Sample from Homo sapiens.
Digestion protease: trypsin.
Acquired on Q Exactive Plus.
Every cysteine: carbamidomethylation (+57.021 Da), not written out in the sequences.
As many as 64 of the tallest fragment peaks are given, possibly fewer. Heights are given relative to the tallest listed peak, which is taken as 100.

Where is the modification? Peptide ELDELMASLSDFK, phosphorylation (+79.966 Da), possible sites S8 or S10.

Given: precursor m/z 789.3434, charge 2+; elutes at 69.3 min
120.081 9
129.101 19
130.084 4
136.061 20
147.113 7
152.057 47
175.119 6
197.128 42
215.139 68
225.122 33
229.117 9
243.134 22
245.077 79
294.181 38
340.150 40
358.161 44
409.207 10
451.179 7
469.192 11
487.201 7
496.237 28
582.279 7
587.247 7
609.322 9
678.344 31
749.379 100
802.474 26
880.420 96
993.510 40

With the modification at S8, the peptide reads ELDELMAS(+79.97)LSDFK. The modification must be on S8, not on S10, to fit y4 at 496.237 and y5 at 609.322.

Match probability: 99%
Ion assignments: imm(F) at 120.081, y1-H2O at 129.101, y1-NH3 at 130.084, y1 at 147.113, a2 at 215.139, b2-H2O at 225.122, LD internal at 229.117, b2 at 243.134, DE internal at 245.077, y2 at 294.181, b3-H2O at 340.150, b3 at 358.161, y3 at 409.207, b4-H2O at 469.192, b4 at 487.201, y4 at 496.237, b5-H2O at 582.279, y5 at 609.322, y6-H3PO4 at 678.344, y7-H3PO4 at 749.379, y8-H3PO4 at 880.420, y9-H3PO4 at 993.510